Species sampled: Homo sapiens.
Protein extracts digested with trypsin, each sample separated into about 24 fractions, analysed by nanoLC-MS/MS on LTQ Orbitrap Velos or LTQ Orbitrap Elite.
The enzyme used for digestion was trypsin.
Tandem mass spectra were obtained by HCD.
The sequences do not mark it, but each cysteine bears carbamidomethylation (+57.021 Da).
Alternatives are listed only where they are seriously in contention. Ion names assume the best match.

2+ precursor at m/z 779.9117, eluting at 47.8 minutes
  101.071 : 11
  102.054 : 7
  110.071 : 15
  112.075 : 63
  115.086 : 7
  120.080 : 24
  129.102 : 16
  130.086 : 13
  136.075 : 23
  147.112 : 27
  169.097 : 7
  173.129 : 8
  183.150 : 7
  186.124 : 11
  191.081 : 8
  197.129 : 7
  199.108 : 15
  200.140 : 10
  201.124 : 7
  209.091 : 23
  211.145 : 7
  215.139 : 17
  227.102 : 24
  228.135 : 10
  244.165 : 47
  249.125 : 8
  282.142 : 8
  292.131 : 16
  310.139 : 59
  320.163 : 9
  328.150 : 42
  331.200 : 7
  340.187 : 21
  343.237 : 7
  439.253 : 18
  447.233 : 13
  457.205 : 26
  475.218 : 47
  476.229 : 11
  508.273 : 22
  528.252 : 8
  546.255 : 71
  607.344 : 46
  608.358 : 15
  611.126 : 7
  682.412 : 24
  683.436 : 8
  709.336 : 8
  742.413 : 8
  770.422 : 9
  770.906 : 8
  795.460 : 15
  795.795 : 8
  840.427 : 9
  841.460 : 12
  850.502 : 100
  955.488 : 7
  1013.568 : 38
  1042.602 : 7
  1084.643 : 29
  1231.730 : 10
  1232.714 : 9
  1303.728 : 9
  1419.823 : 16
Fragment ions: y1 at 147.112; y2 at 244.165; y3 at 343.237; y6 at 682.412; y8 at 850.502; y9 at 1013.568; b2 at 227.102; b3 at 328.150; b4 at 475.218; b5 at 546.255; y1-H2O at 129.102; y1-NH3 at 130.086; b2-H2O at 209.091; b3-H2O at 310.139; b4-H2O at 457.205; a1 at 112.075; a2 at 199.108; parent-H2O(2+) at 770.906; int. PA at 169.097; int. PL-CO at 183.150; int. VP at 197.129; int. PL at 211.145; int. TF at 249.125; int. TFA at 320.163; int. PLE at 340.187; int. PLEV at 439.253; int. PAPLE at 508.273; int. PAPLEV at 607.344; immonium E at 102.054; immonium F at 120.080; immonium Y at 136.075
Assignment: (ac)-PSTFAYPAPLEVPK
How sure: 99%
Modified residues: acetylation on the N-terminus | Elemental formula: C75H111N15O21 | Calculated mass: 1557.8079 Da | Mass error: +0.6 ppm | Explained intensity: 71% | Backbone bonds with an ion: 9 of 13 | Protein match: 26S proteasome non-ATPase regulatory subunit 1 (PSMD1, Q99460) | Location: 808-821 | Neutral mass: 1557.809 Da